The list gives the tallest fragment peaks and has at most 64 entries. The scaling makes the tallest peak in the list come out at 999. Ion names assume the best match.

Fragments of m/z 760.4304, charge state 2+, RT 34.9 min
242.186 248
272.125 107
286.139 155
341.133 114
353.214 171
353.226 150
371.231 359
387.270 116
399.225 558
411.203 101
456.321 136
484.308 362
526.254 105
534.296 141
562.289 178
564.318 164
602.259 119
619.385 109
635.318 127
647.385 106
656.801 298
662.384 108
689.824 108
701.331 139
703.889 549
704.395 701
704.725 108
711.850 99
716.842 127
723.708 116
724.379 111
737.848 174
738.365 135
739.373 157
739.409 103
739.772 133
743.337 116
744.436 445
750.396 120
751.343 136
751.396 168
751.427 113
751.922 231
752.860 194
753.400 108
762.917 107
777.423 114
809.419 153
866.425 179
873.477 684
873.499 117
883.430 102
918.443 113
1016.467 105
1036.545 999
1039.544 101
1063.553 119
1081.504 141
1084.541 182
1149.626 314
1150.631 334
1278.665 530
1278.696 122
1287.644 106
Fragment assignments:
* 1036.545 = y8
* 704.395 = y11(2+) 13C
* 873.477 = y7
* 703.889 = y11(2+)
* 1278.665 = y10
* 744.436 = y6
* 484.308 = b4
* 371.231 = b3
* 1150.631 = y9 13C
* 1149.626 = y9
* 242.186 = b2
* 751.922 = precursor-NH3(2+)
* 353.214 = b3-H2O
* 534.296 = internal KEIY
* 456.321 = a4
* 387.270 = y3
* 751.427 = precursor-H2O(2+)
* 619.385 = a5
* 647.385 = b5
Candidate sequences:
  IKEIYETQQIVR	confident
Elemental formula: C68H114N18O21
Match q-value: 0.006
Observed mass: 1518.846 Da
Order not fixed by the main ion series: T7-Q9, I10-R12

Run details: Source species: Adineta vaga. Recorded for this sample: material: whole animal soluble protein extract. The protease here was trypsin. The instrument used was timsTOF Pro.